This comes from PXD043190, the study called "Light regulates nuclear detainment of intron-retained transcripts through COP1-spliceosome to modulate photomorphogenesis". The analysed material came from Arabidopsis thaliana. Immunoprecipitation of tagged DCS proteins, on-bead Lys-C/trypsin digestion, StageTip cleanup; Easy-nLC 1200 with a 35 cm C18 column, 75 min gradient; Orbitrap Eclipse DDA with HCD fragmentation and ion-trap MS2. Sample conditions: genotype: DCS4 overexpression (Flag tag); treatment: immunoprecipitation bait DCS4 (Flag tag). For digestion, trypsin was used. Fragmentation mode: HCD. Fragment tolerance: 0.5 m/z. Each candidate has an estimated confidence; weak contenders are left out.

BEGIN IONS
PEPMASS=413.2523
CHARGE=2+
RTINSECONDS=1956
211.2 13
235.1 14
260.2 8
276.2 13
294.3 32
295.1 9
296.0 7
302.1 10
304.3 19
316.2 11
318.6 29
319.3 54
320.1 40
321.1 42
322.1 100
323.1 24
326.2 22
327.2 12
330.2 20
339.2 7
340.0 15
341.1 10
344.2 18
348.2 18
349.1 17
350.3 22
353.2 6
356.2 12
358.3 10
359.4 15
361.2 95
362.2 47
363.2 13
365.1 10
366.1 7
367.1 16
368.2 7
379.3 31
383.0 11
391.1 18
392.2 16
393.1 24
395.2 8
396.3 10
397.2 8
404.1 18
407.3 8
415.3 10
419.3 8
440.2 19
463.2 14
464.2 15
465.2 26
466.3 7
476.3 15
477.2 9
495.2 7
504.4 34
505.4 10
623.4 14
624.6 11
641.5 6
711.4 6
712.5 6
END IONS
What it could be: {"ALHPIFK": "95%"}
Modifications: none
Monoisotopic mass: 824.4909 Da
Intensity explained: 23%
From protein: Putative 4-hydroxy-4-methyl-2-oxoglutarate aldolase 3 (At5g56260, Q9FH13)
Residues: 24-30
Organism: Arabidopsis thaliana
Measured neutral mass: 824.490 Da
Stretches of unproven order: A1-L2, I5-K7
Assignments:
b3: 322.1
y5++: 321.1
y4: 504.4
y2 or a3: 294.3
b3-H2O: 304.3
y2-H2O: 276.2
y4 iso1: 505.4
y3: 407.3
b4: 419.3
y5: 641.5